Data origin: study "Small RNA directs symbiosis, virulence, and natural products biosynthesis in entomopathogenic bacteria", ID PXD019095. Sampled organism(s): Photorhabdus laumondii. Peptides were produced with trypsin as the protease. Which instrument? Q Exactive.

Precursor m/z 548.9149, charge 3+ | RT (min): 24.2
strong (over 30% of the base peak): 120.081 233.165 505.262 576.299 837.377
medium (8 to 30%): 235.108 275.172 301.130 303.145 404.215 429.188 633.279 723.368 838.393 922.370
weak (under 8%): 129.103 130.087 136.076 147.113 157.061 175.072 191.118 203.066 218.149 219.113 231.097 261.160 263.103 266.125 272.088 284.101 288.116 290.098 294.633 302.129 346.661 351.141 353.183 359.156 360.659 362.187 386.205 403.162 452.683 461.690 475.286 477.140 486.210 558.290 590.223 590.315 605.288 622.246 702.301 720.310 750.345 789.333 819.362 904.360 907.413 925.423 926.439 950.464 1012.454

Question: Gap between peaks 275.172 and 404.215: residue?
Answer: A residue mass of 129.043, that of glutamate (E), matches the observed gap of 129.043.

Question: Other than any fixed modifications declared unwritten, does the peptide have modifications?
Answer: No.

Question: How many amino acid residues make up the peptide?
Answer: A total of 15 residues.

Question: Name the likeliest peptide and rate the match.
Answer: YHQGFSSDFATEGAK
Probability correct: 99%

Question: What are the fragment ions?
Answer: 120.081 = imm F | 129.103 = y1-H2O | 130.087 = y1-NH3 | 136.076 = imm Y | 147.113 = y1 | 157.061 = SS-H2O internal | 175.072 = SS internal | 191.118 = FA-CO internal | 203.066 = SD internal | 218.149 = y2 | 219.113 = FA internal | 231.097 = TE internal | 235.108 = FS internal | 263.103 = DF internal | 266.125 = HQ internal | 272.088 = SSD-H2O internal | 275.172 = y3 | 288.116 = TEG internal | 290.098 = SSD internal | 301.130 = b2 | 302.129 = b2 iso1 | 353.183 = y7-H2O^2 | 359.156 = ATEG internal | 360.659 = b6^2 | 362.187 = y7^2 | 386.205 = y4-H2O | 404.215 = y4 | 429.188 = b3 | 452.683 = b8-H2O^2 | 461.690 = b8^2 | 486.210 = b4 | 505.262 = y5 | 558.290 = y6-H2O | 576.299 = y6 | 605.288 = a5 | 633.279 = b5 | 702.301 = b6-H2O | 720.310 = b6 | 723.368 = y7 | 789.333 = b7-H2O | 838.393 = y8 | 904.360 = b8-H2O | 907.413 = y9-H2O | 922.370 = b8 | 925.423 = y9 | 926.439 = y9 iso1 | 1012.454 = y10
Looks chimeric with: FISC[+57.0215]DNLTK [z=2] - 261.160 = b2 | 475.286 = y4 | 590.315 = y5 | 750.345 = y6 | 837.377 = y7 | 950.464 = y8